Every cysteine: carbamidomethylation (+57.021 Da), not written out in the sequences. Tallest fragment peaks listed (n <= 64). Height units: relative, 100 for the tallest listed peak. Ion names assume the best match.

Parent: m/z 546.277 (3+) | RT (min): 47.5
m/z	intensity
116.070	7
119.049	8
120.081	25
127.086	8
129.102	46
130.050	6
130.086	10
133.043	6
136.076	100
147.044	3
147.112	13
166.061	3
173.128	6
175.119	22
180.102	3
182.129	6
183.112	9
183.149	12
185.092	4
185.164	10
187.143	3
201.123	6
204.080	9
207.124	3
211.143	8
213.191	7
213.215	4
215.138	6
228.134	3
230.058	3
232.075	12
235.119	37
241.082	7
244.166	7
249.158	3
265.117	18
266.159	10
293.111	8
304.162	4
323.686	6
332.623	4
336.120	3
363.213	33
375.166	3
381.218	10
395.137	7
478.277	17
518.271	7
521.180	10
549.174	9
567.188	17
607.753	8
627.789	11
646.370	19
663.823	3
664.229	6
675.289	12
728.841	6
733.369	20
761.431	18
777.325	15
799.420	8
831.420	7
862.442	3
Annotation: 116.07 y1+ +P, 244.17 y2+ +K, 478.28 y4+ +PH, 761.43 y7+ +PSV, 232.08 b2+ +CA, 395.14 b3+ +Y, 567.19 b5+ +GD, 777.33 b7+ +PI, 363.21 y3-H2O+, 646.37 y6-H2O+, 323.69 y6-H2O++, 549.17 b5-H2O+, 133.04 a1+, 204.08 a2+, 336.12 internal YGD, 518.27 internal PSVPH, 136.08 Imm-Y
Proposed sequence: CAYGDPIVPSVPHKP [99%]
Elemental formula: C74H113N19O21S
Intensity explained: 40%
Bond coverage: 8 of 14
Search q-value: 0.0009
Protein match: cathepsin X (DPMN_097718, A0A9D4LAR8)
Residues: 303-317

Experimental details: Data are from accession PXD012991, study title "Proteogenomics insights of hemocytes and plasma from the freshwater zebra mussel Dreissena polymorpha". The sample analysed here came from Dreissena polymorpha. Digestion of the proteins employed trypsin. MS used: Q Exactive.